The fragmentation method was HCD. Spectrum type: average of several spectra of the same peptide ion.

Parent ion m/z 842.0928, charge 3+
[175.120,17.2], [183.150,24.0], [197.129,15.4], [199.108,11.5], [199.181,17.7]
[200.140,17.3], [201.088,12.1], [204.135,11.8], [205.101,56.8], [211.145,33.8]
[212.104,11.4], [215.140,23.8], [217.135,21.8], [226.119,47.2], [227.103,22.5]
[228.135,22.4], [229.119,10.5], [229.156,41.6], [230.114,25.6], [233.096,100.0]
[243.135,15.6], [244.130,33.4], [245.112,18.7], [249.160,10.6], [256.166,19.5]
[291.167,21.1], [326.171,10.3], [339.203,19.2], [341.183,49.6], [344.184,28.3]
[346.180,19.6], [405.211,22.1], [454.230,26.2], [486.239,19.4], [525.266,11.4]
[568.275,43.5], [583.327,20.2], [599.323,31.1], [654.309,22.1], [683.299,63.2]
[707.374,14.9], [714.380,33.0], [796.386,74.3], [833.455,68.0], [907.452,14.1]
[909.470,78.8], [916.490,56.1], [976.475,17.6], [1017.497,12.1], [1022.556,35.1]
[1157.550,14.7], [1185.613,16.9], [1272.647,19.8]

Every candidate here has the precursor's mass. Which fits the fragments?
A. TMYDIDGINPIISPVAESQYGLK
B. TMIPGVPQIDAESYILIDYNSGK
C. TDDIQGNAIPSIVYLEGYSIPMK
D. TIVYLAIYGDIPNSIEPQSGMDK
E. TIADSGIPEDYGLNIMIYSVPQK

B, namely TMIPGVPQIDAESYILIDYNSGK. b and y ion matches: 1 for A, 13 for B, 1 for C, 1 for D and 1 for E.

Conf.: high
Peak identities: y2 204.135; y3 291.167; y4 405.211; y5 568.275; y6 683.299; y7 796.386; y8 909.470; y9 1022.556; y10 1185.613; y11 1272.647; b2 233.096; b3 346.180; b6 599.323; a2 205.101; internal PQI 339.203; internal PQID 454.230; internal PQIDA 525.266; internal PQIDAE 654.309